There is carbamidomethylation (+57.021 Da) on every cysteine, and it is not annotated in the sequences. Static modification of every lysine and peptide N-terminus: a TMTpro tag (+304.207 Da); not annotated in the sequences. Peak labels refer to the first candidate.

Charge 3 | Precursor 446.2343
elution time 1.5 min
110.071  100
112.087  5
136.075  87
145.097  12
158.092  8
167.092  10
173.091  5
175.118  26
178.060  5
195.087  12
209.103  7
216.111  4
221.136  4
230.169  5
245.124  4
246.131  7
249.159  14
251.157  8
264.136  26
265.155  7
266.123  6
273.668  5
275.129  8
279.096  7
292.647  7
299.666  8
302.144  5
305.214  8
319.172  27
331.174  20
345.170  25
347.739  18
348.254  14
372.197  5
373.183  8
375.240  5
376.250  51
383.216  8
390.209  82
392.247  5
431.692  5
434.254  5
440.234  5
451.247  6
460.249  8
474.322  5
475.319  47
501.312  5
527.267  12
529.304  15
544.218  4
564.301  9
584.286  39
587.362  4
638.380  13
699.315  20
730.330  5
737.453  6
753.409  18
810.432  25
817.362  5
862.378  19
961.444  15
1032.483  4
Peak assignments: 110.071 imm H, 136.075 imm Y, 390.209 y4, 376.250 b1, 475.319 b2, 584.286 y6, 319.172 y3, 264.136 y5²⁺, 175.118 y1, 810.432 b5, 699.315 y7, 862.378 y8, 753.409 b4, 961.444 y9, 348.254 a1, 638.380 b3, 527.267 y5, 195.087 GH internal, 167.092 GH-CO internal, 305.214 intact tag, 158.092 y1-NH3, 373.183 y4-NH3, 209.103 HA internal, 292.647 y6²⁺, 279.096 YD internal, 266.123 GHA internal, 431.692 y8²⁺, 112.087 imm R-NH3, 302.144 y3-NH3, 440.234 precursor-H2O³⁺, 372.197 y4-H2O, 245.124 y2-NH3
Rank 1: AVYDGHAGSR, high
Molecular formula: C51[13C]7H90N16[15N]2O18 | Matched intensity: 74% | Taxon: Homo sapiens | Neutral mass: 1335.681 Da | Stretches of unproven order: G8-S9

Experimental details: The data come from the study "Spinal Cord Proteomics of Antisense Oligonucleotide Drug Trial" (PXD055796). Sample species: Homo sapiens. Sample conditions: run type: fraction series; material: spinal cord tissue; extract: high-pH reversed-phase peptide fraction; fraction: 57. The enzyme used for digestion was trypsin. Measured on Orbitrap Astral (HCD).